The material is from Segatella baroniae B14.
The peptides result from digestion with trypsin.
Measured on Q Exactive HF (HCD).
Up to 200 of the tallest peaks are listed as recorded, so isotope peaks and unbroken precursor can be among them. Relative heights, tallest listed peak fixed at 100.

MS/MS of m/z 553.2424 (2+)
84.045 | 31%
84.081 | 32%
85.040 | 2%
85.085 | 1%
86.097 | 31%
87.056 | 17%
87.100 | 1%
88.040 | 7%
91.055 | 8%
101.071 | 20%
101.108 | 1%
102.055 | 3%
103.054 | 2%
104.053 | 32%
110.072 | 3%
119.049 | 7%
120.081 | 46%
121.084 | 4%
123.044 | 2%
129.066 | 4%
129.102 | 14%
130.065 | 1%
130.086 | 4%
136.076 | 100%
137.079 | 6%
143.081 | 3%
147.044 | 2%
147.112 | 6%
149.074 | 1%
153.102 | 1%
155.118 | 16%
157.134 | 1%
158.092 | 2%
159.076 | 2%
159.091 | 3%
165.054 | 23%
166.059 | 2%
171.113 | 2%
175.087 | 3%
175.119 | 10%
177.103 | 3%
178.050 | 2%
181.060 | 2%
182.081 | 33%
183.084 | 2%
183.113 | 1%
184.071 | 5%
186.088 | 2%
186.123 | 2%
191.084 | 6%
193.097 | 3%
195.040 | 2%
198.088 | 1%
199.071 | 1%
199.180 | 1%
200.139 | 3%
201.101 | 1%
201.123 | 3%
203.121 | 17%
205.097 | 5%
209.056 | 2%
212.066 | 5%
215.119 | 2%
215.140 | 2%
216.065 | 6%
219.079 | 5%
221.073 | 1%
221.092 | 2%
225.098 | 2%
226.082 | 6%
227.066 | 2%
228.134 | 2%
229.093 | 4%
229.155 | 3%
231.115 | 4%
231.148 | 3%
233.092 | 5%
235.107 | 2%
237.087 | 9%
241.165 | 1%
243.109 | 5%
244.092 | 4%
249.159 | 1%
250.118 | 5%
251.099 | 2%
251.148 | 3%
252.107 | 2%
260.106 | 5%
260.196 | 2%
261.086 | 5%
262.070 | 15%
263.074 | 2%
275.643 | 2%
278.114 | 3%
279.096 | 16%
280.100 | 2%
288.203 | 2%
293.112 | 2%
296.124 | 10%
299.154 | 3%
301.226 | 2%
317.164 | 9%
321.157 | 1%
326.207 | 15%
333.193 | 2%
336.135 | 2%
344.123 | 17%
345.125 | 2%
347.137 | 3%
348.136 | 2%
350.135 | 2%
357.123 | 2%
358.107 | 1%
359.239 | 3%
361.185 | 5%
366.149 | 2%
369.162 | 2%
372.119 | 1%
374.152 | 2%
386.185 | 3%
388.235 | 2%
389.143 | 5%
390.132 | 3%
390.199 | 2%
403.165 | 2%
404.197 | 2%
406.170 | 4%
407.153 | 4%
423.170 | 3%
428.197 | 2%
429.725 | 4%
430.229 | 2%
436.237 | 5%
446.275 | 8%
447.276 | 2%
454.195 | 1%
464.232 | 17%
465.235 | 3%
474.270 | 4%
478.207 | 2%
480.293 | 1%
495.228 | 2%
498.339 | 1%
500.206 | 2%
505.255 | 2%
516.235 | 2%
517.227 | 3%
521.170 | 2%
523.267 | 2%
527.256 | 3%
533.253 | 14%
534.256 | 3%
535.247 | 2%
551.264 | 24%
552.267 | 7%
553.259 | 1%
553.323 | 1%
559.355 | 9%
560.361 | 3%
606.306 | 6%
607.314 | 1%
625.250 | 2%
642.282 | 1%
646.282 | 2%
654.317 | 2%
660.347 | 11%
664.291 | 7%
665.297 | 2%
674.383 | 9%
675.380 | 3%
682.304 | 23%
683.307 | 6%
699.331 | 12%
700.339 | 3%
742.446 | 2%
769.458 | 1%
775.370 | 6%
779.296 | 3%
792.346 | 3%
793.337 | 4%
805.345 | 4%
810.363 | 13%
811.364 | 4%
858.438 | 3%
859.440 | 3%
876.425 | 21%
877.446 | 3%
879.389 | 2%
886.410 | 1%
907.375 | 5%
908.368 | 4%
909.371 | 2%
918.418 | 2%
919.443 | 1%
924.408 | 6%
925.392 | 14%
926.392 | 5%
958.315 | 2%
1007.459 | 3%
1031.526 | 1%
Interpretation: KGMFSMQNY
Confidence: confident, 99%
Lower-ranked matches: none in contention
Precursor error: -2.7 ppm
Backbone bonds with an ion: 7 of 8
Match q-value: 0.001
Species: Segatella baroniae
Stretches of unproven order: K1-G2
Annotated peaks:
- 182.08: y1
- 296.12: y2
- 186.12: b2
- 317.16: b3
- 464.23: b4
- 551.26: b5
- 682.30: b6
- 810.36: b7
- 924.41: b8
- 278.11: y2-H2O
- 279.10: y2-NH3
- 406.17: y3-H2O
- 407.15: y3-NH3
- 299.15: b3-H2O
- 533.25: b5-H2O
- 664.29: b6-H2O
- 792.35: b7-H2O
- 793.34: b7-NH3
- 907.38: b8-NH3
- 454.20: b8-NH3++
- 101.11: a1
- 436.24: a4
- 523.27: a5
- 336.14: internal GMF
- 347.14: internal SMQ
- 348.14: internal MFS-H2O
- 366.15: internal MFS
- 423.17: internal GMFS
- 84.05: imm Q-NH3
- 84.08: imm K-NH3
- 87.06: imm N
- 101.07: imm Q
- 104.05: imm M
- 120.08: imm F
- 136.08: imm Y
- 85.09: imm K-NH3 13C
- 121.08: imm F 13C
- 137.08: imm Y 13C
- 183.08: y1 13C
- 280.10: y2-NH3 13C
- 465.24: b4 13C
- 534.26: b5-H2O 13C
- 552.27: b5 13C
- 665.30: b6-H2O 13C
- 683.31: b6 13C
- 811.36: b7 13C